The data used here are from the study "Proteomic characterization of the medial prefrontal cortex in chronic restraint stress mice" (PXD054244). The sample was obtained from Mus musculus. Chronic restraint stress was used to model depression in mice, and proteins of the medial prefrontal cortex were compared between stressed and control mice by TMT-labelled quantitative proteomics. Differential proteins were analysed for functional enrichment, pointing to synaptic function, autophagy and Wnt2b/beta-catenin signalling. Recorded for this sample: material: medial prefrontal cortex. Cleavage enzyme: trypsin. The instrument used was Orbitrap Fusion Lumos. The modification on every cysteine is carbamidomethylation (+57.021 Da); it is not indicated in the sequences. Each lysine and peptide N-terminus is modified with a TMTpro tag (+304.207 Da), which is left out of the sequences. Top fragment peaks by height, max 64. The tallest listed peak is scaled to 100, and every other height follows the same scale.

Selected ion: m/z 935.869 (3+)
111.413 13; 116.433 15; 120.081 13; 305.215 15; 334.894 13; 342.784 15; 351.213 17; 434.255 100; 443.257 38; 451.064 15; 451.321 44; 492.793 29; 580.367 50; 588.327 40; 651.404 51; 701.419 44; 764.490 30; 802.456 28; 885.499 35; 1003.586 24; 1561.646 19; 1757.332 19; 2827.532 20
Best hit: EPGITTVQVLSPLSDSILAEK (90%)
PTMs: only the fixed ones | Elemental formula: C113[13C]14H215N25[15N]4O40 | Calculated monoisotopic mass: 2804.6032 Da | Share of listed intensity explained: 64% | Bond coverage: 8 of 20 | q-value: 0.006 | Observed mass: 2804.585 Da
Labelled peaks: {"intact tag": 305.215, "b1": 434.255, "y1": 451.321, "y2": 580.367, "b3": 588.327, "y3": 651.404, "b4": 701.419, "y4": 764.490, "b5": 802.456, "b6-H2O": 885.499}